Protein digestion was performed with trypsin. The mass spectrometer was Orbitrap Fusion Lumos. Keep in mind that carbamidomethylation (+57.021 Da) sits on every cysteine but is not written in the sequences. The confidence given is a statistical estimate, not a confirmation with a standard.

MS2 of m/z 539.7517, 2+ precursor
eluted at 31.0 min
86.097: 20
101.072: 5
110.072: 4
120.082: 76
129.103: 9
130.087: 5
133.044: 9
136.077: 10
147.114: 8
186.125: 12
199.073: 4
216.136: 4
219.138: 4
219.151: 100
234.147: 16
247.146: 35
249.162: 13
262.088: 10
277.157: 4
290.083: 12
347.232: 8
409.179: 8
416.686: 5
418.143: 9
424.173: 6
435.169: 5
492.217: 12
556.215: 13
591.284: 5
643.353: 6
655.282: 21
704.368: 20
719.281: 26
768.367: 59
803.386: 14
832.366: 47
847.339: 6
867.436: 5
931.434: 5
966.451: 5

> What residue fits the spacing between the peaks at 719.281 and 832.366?
The gap is 113.085, which matches leucine or isoleucine (L/I), residue mass 113.084.

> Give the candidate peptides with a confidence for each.
#1 FVLYM(+15.99)M(+15.99)DK (confidence 99%)

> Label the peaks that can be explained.
147.114 (y1), 409.179 (y3), 556.215 (y4), 719.281 (y5), 832.366 (y6), 416.686 (y6(2+)), 931.434 (y7), 247.146 (b2), 129.103 (y1-18), 130.087 (y1-17), 492.217 (y4-64), 655.282 (y5-64), 768.367 (y6-64), 867.436 (y7-64), 219.151 (a2), 249.162 (int(LY-28)), 277.157 (int(LY)), 86.097 (immonium L/I), 120.082 (immonium F), 136.077 (immonium Y)

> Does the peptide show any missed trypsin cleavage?
There are none.

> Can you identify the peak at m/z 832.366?
The ion y6 gives the peak at m/z 832.366; it corresponds to the last 6 residues (LYMMDK), charge 1+.